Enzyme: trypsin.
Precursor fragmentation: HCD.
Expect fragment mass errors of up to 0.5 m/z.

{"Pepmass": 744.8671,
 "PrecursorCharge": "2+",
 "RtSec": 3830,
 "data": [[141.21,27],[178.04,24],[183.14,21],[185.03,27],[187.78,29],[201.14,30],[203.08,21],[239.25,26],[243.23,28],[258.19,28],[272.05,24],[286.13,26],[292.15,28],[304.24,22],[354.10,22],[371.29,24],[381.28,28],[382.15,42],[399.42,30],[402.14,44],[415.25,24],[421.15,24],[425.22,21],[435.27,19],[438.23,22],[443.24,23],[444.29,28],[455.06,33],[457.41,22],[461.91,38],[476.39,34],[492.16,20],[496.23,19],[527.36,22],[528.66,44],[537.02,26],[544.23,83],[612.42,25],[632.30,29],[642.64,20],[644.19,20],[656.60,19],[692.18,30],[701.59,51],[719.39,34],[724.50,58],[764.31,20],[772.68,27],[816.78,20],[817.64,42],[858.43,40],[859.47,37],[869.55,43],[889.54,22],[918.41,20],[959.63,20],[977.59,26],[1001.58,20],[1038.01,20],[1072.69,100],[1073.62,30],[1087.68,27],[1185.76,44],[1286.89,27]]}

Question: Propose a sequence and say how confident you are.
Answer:
1. AMTLPQQSSSPWR, 98%

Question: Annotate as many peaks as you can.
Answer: b2-H2O = 185.03, b2 = 203.08, b3-H2O = 286.13, b3 = 304.24, b4-H2O = 399.42, b5-H2O = 496.23, y4-H2O = 527.36, y9²⁺ = 537.02, y5 = 632.30, y11²⁺ = 644.19, y6 = 719.39, y9 = 1072.69, y9 iso1 = 1073.62, y10 = 1185.76, y11 = 1286.89

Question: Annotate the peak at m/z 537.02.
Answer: The m/z 537.02 peak is y9²⁺, meaning the last 9 residues (PQQSSSPWR), charge 2+.

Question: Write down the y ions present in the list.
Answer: y5, y6, y9, y10 and y11.

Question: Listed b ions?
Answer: b2 and b3.